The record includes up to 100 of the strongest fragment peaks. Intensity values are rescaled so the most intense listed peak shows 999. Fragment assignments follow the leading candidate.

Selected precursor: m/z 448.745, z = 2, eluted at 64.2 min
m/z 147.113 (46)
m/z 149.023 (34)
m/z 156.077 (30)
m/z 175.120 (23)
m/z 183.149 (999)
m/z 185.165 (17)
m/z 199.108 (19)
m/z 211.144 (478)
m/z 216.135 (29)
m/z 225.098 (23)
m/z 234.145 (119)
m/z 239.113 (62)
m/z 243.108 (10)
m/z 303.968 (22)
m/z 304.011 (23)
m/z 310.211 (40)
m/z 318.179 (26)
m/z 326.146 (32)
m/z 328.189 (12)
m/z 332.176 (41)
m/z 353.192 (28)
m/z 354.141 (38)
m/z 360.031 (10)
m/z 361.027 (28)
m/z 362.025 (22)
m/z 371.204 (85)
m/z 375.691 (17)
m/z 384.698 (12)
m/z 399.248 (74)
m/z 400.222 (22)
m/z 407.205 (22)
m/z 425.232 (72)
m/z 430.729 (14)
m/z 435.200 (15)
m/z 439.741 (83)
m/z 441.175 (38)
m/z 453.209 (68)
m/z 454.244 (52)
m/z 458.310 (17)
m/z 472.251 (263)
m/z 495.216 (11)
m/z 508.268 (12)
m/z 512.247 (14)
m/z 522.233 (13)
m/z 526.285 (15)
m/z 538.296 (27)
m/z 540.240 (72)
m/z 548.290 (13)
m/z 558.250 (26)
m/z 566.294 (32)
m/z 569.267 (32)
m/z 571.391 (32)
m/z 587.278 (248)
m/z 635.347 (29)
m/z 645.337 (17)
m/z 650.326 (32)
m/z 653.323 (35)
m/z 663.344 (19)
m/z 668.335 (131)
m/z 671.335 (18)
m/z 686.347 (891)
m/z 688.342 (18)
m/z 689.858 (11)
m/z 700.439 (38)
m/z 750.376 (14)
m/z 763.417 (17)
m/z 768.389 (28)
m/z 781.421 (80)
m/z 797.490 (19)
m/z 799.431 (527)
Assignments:
147.113  y1
234.145  y2
371.204  y3
472.251  y4
587.278  y5
686.347  y6
799.431  y7
400.222  y7^2+
211.144  b2
310.211  b3
425.232  b4
526.285  b5
663.344  b6
332.176  b6^2+
750.376  b7
375.691  b7^2+
216.135  y2-18
353.192  y3-18
454.244  y4-18
569.267  y5-18
668.335  y6-18
781.421  y7-18
508.268  b5-18
645.337  b6-18
183.149  a2
635.347  a6
439.741  precursor-18^2+
225.098  int HS
239.113  int TH
326.146  int THS
328.189  int LVD
354.141  int DTH
441.175  int DTHS
453.209  int VDTH
Best hit: PLVDTHSK - almost certain
Intensity explained: 84%
Cleavages seen: 7 of 7
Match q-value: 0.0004

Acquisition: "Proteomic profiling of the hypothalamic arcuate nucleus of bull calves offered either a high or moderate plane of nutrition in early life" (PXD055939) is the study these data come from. Sample from Bos taurus. The sample: material: hypothalamic arcuate nucleus. Proteolytic enzyme: trypsin. Instrument used: Q Exactive HF. Fragmentation used: HCD.